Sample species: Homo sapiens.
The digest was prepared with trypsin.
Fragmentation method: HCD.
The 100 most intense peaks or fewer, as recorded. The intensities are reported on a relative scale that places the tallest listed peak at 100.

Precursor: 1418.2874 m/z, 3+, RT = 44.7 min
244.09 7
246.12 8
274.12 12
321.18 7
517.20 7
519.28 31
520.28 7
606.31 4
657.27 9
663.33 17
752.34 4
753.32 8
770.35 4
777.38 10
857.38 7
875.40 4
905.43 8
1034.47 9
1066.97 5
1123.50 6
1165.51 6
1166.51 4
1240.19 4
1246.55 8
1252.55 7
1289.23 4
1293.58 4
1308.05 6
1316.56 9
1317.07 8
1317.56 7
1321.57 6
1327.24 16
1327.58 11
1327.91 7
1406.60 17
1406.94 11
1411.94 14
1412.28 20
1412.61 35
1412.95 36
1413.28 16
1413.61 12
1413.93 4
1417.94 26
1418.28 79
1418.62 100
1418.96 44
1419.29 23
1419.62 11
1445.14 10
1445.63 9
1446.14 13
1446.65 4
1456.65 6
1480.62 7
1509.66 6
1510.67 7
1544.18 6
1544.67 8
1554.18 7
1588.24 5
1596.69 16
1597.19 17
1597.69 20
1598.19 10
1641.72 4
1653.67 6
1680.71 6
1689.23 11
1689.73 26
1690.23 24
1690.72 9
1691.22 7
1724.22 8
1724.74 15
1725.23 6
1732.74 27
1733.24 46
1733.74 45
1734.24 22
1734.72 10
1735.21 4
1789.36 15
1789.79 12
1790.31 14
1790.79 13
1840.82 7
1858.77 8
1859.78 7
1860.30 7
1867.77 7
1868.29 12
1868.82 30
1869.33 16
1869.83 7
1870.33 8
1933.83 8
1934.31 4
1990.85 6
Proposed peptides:
- SWNEGTLSGQSSESGIEEELHHESGQYQMEQNGSPTSSK as its M+1 isotope	90%
Monoisotopic mass: 4250.8207 Da
Share of listed intensity explained: 66%
Bonds covered: 19 of 38
Source protein: Raftlin-2 (RFTN2, Q52LD8)
Location: 196-234
Protein's organism: Homo sapiens
Neutral mass: 4251.840 Da (M+1 peak)
Order not fixed by the main ion series: S1-W2, N3-E4, G5-L7, G9-Q10, S14-I16, E17-S24, G25-Q26, P35-T36, S37-K39
Assignments: NE internal = 244.09 | a2 = 246.12 | b2 = 274.12 | y3 = 321.18 | b4 = 517.20 | y5 = 519.28 | y5 M+1 = 520.28 | y6 = 606.31 | b6-H2O = 657.27 | y7 = 663.33 | b7-H2O = 770.35 | y8 = 777.38 | b8-H2O = 857.38 | b8 = 875.40 | y9 = 905.43 | y10 = 1034.47 | y11 = 1165.51 | y11 M+1 = 1166.51 | y12 = 1293.58 | y23-NH3²⁺ = 1308.05 | y23²⁺ = 1316.56 | y23²⁺ M+1 = 1317.07 | precursor-H2O³⁺ = 1411.94 | precursor-H2O³⁺ M+1 = 1412.28 | precursor-H2O³⁺ M+2 = 1412.61 | precursor-H2O³⁺ M+3 = 1412.95 | precursor³⁺ = 1417.94 | precursor³⁺ M+1 = 1418.28 | precursor³⁺ M+2 = 1418.62 | precursor³⁺ M+3 = 1418.96 | y26²⁺ = 1445.14 | y13 = 1456.65 | y27²⁺ = 1509.66 | b28²⁺ = 1544.18 | y29²⁺ = 1596.69 | y29²⁺ M+1 = 1597.19 | y29²⁺ M+2 = 1597.69 | y29²⁺ M+3 = 1598.19 | y15 = 1641.72 | y31-NH3²⁺ = 1680.71 | y31²⁺ = 1689.23 | y31²⁺ M+1 = 1689.73 | y31²⁺ M+2 = 1690.23 | y31²⁺ M+3 = 1690.72 | y32-NH3²⁺ = 1724.22 | y32²⁺ = 1732.74 | y32²⁺ M+1 = 1733.24 | y32²⁺ M+2 = 1733.74 | y32²⁺ M+3 = 1734.24 | b34-NH3²⁺ = 1858.77 | y35²⁺ = 1868.29 | b19-NH3 = 1990.85